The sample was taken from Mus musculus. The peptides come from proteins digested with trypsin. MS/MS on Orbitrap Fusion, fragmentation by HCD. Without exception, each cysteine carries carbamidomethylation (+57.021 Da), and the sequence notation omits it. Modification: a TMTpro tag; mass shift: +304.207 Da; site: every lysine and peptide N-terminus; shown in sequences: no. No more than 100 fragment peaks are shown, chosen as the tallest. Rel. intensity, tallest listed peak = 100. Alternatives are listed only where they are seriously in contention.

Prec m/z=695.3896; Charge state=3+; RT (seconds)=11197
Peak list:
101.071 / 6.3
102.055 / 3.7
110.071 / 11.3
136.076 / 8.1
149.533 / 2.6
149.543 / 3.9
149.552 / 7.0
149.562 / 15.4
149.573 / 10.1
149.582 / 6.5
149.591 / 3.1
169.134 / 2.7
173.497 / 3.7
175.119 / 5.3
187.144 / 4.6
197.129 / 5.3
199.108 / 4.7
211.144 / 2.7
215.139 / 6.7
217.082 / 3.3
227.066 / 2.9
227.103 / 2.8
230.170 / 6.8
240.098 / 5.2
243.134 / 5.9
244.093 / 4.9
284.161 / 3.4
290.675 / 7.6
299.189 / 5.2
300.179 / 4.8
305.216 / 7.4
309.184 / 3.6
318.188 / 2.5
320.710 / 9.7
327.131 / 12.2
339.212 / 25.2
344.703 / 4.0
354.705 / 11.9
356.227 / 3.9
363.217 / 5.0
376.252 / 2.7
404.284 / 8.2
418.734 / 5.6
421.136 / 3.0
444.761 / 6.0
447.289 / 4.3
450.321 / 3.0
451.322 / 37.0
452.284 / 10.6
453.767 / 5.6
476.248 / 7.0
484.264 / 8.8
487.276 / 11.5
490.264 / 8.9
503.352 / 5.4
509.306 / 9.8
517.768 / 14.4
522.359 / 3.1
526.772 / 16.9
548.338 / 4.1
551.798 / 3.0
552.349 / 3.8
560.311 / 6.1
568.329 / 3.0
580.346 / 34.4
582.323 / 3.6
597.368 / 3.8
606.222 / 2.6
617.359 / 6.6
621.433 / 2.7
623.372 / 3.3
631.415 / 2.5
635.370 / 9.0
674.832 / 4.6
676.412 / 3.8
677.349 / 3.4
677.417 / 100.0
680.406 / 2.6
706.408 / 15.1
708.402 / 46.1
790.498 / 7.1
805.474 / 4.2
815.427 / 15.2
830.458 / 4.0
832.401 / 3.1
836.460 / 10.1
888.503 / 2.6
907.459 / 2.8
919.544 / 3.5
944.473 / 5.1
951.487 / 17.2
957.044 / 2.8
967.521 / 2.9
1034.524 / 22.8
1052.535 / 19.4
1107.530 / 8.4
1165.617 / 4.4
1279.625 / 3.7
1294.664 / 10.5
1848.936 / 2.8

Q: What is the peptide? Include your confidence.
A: FGAQQDTIEIPEK
Confidence in the match: almost certain, 99%

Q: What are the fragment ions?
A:
451.322 → y1
677.417 → y3
339.212 → y3²⁺
790.498 → y4
919.544 → y5
452.284 → b1
509.306 → b2
580.346 → b3
708.402 → b4
836.460 → b5
951.487 → b6
1052.535 → b7
1165.617 → b8
1294.664 → b9
1034.524 → b7-H2O
552.349 → a3
680.406 → a4
187.144 → int(TI-CO)
197.129 → int(TI-H2O)
199.108 → int(PE-CO)
211.144 → int(IP)
215.139 → int(TI)
217.082 → int(DT)
227.103 → int(PE)
243.134 → int(IE)
244.093 → int(QD)
101.071 → immonium Q
102.055 → immonium E
305.216 → tag ion
Probably co-isolated: AATSAVTAYEPLDSLDR, 3+, precursor 695.37. Ions: y1 175.119, b2 447.289, y4 490.264, b3 548.338, b4 635.370, b5 706.408, b6 805.474, y7 815.427, y8 944.473, y9 1107.530, y11 1279.625